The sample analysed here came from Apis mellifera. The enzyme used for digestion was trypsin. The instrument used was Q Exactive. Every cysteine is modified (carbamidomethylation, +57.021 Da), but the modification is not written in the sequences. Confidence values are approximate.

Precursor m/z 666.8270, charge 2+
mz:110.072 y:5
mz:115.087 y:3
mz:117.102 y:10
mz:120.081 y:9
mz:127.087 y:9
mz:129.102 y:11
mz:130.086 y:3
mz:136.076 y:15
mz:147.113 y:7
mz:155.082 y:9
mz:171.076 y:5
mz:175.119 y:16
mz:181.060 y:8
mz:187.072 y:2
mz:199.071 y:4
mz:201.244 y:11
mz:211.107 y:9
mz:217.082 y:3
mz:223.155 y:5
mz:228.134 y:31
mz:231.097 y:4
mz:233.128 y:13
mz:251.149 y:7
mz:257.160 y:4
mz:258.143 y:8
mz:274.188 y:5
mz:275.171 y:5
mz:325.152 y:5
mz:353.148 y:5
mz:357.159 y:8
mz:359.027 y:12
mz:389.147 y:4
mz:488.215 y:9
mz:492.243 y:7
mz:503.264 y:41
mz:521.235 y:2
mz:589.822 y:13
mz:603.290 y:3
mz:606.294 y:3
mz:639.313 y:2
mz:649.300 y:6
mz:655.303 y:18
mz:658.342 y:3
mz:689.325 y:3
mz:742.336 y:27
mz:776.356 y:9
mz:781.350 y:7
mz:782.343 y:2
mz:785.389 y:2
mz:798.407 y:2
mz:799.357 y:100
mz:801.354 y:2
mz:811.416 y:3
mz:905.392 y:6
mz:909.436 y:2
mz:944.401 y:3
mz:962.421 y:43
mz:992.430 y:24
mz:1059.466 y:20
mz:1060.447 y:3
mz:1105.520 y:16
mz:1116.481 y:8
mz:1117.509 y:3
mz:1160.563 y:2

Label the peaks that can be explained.
147.113 y1, 275.171 y2, 503.264 y4, 689.325 y6, 776.356 y7, 905.392 y8, 992.430 y9, 1105.520 y10, 228.134 b2, 129.102 y1-H2O, 130.086 y1-NH3, 257.160 y2-H2O, 258.143 y2-NH3, 488.215 y9-NH3(2+), 211.107 b2-NH3, 909.436 b9-H2O, 357.159 internal-PMQ

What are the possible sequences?
* VQISESGEPMQK (0.99)
Probable second peptide in the scan: ESGPYGSYSTER/2 at m/z 666.79, with 175.119 y1, 217.082 b2, 492.243 y4, 655.303 y5, 742.336 y6, 799.357 y7, 962.421 y8, 1059.466 y9